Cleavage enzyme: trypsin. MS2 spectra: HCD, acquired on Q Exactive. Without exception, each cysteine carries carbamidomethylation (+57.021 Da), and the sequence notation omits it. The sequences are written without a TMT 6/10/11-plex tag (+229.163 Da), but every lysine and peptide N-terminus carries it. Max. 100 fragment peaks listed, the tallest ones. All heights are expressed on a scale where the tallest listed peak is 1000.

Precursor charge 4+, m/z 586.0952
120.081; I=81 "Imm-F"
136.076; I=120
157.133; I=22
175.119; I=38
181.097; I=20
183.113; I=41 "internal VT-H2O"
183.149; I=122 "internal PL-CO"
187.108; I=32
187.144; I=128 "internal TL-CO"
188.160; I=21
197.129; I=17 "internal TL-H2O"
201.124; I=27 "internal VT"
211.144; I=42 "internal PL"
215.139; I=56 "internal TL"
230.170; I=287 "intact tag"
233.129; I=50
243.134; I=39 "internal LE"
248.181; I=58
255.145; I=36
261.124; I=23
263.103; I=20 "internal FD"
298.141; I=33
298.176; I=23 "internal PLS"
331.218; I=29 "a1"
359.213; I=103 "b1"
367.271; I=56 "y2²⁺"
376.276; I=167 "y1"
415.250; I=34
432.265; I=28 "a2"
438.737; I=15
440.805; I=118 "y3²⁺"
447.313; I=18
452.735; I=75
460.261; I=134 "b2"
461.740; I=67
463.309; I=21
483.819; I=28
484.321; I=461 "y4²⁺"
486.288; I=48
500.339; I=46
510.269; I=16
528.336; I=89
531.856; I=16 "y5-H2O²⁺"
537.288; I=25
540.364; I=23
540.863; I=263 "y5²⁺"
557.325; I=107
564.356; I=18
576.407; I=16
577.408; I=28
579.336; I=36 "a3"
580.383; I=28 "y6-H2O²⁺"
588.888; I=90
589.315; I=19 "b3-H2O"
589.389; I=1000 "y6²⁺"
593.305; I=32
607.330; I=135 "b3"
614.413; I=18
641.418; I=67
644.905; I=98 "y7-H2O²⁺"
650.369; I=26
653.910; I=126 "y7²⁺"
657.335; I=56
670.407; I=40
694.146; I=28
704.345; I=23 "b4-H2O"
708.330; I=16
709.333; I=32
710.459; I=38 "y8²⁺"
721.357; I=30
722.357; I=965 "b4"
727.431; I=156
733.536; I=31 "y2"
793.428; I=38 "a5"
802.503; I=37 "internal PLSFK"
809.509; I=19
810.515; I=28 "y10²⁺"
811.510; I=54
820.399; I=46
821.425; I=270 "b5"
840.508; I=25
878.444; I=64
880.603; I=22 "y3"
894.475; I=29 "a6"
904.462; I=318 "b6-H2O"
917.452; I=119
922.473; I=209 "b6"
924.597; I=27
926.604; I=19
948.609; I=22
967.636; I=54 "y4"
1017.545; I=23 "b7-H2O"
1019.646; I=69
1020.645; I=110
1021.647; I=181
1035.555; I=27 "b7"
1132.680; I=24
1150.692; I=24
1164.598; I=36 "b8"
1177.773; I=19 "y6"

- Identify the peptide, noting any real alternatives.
  ETFDVTLEPLSFKK
Assignment confidence: 99%
Lower-ranked matches: none
Probable co-eluting peptide: AGGLIYQLDSYAPR, charge 3, m/z 584.99; its peaks: 175.119 (y1), 415.250 (b3), 528.336 (b4), 593.305 (y5), 641.418 (b5), 708.330 (y6)